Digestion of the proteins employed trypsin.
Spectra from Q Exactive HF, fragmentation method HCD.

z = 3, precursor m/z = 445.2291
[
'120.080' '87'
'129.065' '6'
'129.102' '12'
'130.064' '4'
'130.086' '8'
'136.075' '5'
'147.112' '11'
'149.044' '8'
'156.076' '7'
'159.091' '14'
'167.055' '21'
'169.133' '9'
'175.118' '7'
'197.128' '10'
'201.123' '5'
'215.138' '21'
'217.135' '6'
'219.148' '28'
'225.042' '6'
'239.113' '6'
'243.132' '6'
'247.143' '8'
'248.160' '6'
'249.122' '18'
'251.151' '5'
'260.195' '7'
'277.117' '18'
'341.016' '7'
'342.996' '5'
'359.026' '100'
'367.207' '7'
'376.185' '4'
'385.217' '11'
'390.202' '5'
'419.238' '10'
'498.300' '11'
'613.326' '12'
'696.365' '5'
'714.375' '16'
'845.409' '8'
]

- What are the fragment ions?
  y1+ at 147.112 | y2+ at 248.160 | y3+ at 385.217 | y4+ at 498.300 | y5+ at 613.326 | y6+ at 714.375 | y7+ at 845.409 | b2+ at 247.143 | b3+ at 376.185 | y1-H2O+ at 129.102 | y1-NH3+ at 130.086 | y3-H2O+ at 367.207 | y6-H2O+ at 696.365 | a2+ at 219.148 | EL-CO internal at 215.138 | HT internal at 239.113 | EL internal at 243.132 | FE-CO internal at 249.122 | LH internal at 251.151 | FE internal at 277.117 | FEL internal at 390.202 | F immonium at 120.080

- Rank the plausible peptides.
  VFELMTN[Deamidated]LHTK
Confidence: near certain, 99%

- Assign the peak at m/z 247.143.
  The peak at m/z 247.143 is assigned to b2+, which represents the first 2 residues (VF), charge 1+.

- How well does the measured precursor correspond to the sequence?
  The calculated m/z comes out at 445.2322, for an error of -7.0 ppm.